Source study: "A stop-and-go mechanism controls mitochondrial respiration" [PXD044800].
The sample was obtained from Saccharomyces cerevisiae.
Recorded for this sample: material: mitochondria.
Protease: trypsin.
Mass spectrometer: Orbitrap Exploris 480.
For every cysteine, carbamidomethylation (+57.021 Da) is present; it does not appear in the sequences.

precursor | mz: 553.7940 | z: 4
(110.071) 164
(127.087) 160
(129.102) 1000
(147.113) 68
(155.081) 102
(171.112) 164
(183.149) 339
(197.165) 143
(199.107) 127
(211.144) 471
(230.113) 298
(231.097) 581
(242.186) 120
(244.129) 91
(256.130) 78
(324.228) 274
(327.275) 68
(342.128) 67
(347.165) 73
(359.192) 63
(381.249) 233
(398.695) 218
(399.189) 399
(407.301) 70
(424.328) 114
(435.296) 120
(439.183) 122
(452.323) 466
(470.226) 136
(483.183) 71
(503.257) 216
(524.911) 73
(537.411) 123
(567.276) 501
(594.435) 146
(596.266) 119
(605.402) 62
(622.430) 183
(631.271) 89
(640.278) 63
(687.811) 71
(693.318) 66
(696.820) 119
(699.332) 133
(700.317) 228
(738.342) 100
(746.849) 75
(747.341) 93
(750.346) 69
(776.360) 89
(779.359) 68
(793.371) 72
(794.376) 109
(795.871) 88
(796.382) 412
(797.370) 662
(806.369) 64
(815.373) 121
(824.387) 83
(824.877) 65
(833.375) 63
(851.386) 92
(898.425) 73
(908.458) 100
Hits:
- KIPLLGPTLEDHTPPEDKPN(+0.98) - confident
Molecular formula: C99H158N24O33; Explained intensity: 53%; Cleavages seen: 12 of 19; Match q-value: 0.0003; Measured neutral mass: 2211.147 Da; Order not fixed by the main ion series: K1-I2, P3-L4, E10-H12, P15-D17, P19-N20
Annotated peaks: y7 (797.370) | y2 (231.097) | int. PPEDK (567.276) | b4 (452.323) | y7++ (399.189) | int. IPL (324.228) | int. PLLG (381.249) | y6 (700.317) | b6 (622.430) | imm. H (110.071) | a6 (594.435) | int. PEDK (470.226) | int. PPED (439.183) | y15-H2O++ (815.373) | b2 (242.186) | b4-NH3 (435.296) | y12++ (696.820) | a4 (424.328) | y13-H2O++ (738.342) | y13++ (747.341) | y11-H2O++ (631.271) | y14++ (795.871) | y15++ (824.387) | int. GPT (256.130) | y8 (898.425) | y12-H2O++ (687.811) | int. EDHT (483.183) | y7-H2O (779.359) | int. PED (342.128) | int. PTLEDH (693.318) | y11++ (640.278) | y3 (359.192) | b6-NH3 (605.402)